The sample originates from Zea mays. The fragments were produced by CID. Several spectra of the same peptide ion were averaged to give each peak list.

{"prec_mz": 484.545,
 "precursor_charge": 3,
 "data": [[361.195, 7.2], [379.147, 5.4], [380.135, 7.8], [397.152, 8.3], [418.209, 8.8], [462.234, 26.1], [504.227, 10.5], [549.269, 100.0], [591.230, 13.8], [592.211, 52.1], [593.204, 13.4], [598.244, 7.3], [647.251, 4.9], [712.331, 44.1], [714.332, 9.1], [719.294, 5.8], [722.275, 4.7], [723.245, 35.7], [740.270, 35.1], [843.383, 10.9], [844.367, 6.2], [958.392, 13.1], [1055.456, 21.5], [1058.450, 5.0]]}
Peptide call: QMHPDMYSTWR (prob. 99%)
Elemental formula: C63H90N18O18S2 | Calculated monoisotopic mass: 1450.6122 Da | Intensity explained: 87% | Cleavages seen: 7 of 10
Annotation:
ion	m/z
y2	361.195
b3-H2O	379.147
b3-NH3	380.135
b3	397.152
y3	462.234
y4	549.269
b5-H2O	591.230
b5-NH3	592.211
b5-NH3 13C	593.204
y5	712.331
b6-H2O	722.275
b6-NH3	723.245
b6	740.270
y6	843.383
y7	958.392
y8	1055.456